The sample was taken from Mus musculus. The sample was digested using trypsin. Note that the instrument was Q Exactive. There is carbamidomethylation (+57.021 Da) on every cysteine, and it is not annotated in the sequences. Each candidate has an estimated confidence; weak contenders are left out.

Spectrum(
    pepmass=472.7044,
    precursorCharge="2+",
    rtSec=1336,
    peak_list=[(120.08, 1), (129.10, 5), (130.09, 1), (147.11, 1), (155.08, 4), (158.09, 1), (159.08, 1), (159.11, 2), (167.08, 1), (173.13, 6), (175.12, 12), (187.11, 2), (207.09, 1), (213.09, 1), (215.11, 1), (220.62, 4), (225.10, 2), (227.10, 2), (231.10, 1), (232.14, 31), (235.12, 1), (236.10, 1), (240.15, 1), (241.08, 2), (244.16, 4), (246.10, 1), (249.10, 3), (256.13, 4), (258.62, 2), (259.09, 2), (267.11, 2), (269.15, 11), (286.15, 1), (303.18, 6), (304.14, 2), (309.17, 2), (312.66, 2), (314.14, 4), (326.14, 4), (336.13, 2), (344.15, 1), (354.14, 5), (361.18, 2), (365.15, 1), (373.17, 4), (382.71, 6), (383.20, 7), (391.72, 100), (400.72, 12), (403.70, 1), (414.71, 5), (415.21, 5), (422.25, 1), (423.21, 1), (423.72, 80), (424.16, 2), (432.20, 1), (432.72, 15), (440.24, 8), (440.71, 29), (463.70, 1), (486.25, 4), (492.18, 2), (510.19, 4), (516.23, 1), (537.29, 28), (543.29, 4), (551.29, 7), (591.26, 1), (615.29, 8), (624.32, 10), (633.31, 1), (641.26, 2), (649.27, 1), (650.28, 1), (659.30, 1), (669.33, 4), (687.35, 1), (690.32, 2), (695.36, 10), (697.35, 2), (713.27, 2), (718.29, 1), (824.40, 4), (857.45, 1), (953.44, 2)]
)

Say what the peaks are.
y1 +R at 175.12; y2 +G at 232.14; y3 +E at 361.18; y5 +S(+79.97)L at 641.26; b2 +RM(+15.99) at 304.14; b5 +S(+79.97)LE at 713.27; y1-NH3 at 158.09; y2-NH3 at 215.11; y5-H3PO4 at 543.29; y6-H3PO4 at 690.32; b2-CH4SO at 240.15; b3-H3PO4 at 373.17; b4-H3PO4 at 486.25; b5-H3PO4 at 615.29; b5-CH4SO at 649.27; precursor-H3PO4++ at 423.72; precursor-CH4SO++ at 440.71; precursor-H2O++ at 463.70

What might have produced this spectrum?
RM(+15.99)S(+79.97)LEGR
Estimated confidence: secure